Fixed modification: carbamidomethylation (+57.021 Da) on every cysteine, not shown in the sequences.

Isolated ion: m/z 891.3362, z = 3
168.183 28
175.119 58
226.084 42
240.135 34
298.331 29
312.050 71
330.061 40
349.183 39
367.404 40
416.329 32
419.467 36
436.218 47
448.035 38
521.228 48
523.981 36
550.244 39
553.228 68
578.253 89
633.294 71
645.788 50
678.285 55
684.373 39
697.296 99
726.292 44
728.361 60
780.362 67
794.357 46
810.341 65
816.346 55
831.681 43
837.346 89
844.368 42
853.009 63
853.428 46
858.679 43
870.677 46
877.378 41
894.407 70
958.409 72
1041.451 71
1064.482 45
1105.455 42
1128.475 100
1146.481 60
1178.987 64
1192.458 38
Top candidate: no reliable match
Measured neutral mass: 2670.987 Da

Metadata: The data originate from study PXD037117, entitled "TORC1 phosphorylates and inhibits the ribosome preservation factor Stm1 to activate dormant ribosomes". The study's record names Saccharomyces cerevisiae and Homo sapiens. Sample conditions: extract: phosphopeptides (Fe(III)-IMAC enrichment). The data come from Orbitrap Fusion Lumos.